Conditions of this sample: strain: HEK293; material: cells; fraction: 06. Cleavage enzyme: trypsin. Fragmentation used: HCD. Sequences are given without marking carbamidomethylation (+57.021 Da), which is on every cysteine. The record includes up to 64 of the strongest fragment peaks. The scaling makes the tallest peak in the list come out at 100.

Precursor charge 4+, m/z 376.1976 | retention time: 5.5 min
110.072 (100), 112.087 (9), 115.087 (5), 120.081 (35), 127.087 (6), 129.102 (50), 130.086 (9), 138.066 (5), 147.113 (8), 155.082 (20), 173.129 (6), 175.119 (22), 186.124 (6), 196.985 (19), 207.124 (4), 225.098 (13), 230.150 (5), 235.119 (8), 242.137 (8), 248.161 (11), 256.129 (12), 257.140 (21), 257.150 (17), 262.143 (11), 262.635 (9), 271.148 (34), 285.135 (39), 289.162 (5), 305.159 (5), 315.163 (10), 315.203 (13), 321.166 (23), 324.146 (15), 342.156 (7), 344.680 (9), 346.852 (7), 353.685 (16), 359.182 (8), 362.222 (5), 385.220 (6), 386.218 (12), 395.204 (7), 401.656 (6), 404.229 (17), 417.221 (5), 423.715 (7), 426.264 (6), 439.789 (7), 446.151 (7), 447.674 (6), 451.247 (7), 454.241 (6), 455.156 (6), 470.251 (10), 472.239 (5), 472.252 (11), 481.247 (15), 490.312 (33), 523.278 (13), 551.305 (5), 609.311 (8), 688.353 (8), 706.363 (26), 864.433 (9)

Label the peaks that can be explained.
* 110.072 = imm. H
* 129.102 = y1-H2O
* 285.135 = b2
* 120.081 = imm. F
* 271.148 = b5++
* 706.363 = y6
* 321.166 = y9+++
* 257.140 = a2
* 155.082 = internal PG
* 404.229 = internal FGKA
* 353.685 = y6++
* 481.247 = y9++
* 324.146 = b3-H2O
* 523.278 = b5-H2O
* 225.098 = internal HS
* 256.129 = internal PGT
* 472.252 = y4
* 262.143 = b5-H2O++
* 248.161 = y2
* 470.251 = b4
* 864.433 = y8
* 344.680 = y6-H2O++
* 130.086 = y1-NH3
* 262.635 = b5-NH3++
* 688.353 = y6-H2O
* 609.311 = y5
* 147.113 = y1
* 235.119 = internal PH
* 342.156 = b3
* 423.715 = y8-H2O++
* 395.204 = y7-H2O++
* 454.241 = y4-H2O
* 127.087 = internal PG-CO
* 385.220 = y3
* 186.124 = internal GK
* 472.239 = y9-H2O++
* 305.159 = y5++
* 230.150 = y2-H2O
* 207.124 = internal PH-CO

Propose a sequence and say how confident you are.
1. HFGKAPGTPHSHTK, confident

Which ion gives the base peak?
The ion at m/z 110.072 is imm. H, corresponding to the immonium ion of histidine.